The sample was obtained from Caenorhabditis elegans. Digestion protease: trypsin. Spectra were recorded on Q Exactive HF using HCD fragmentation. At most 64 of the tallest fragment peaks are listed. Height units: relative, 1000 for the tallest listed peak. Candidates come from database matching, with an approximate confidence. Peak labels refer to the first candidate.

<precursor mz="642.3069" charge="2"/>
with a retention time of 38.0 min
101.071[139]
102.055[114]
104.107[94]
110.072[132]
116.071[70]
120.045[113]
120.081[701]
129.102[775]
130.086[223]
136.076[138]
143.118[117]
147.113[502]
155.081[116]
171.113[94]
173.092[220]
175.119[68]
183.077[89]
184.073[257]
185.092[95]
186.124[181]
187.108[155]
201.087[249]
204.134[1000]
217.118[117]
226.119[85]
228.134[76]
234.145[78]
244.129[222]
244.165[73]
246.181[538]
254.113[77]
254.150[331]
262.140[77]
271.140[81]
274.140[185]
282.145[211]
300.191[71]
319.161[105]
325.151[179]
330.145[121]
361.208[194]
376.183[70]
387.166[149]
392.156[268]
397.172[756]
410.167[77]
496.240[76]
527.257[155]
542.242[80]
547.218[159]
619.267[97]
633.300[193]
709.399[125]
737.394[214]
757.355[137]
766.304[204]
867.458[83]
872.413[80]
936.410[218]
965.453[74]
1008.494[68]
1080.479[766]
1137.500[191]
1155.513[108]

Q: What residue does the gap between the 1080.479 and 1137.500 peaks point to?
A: The gap amounts to 57.021; the matching residue is glycine (G) at residue mass 57.021.

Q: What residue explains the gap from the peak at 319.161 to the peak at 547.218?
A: Here the gap is 228.057, a match for cysteine (C) with N-ethylmaleimide with its residue mass of 228.057.

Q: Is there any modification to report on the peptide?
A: Yes, it carries cyclisation to pyroglutamate on the N-terminus and N-ethylmaleimide on C8.

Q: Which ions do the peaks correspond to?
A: 101.07 = imm Q, 129.10 = y1-H2O, 130.09 = y1-NH3, 147.11 = y1, 185.09 = a2, 186.12 = y2-H2O, 187.11 = y2-NH3, 204.13 = y2, 319.16 = y3, 527.26 = b5, 547.22 = y4, 633.30 = prec-H2O^2, 709.40 = a7, 737.39 = b7, 757.36 = y6, 965.45 = b8, 1080.48 = b9, 1137.50 = b10

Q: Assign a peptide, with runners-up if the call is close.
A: [-17.0265]-QTGTRPIC[+125.0477]DGK [very strong, 99%]

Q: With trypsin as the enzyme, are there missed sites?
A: No missed sites.

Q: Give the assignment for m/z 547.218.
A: The peak at m/z 547.218 belongs to y4, i.e. the last 4 residues (CDGK), charge 1+.

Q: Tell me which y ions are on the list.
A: y1, y2, y3, y4 and y6.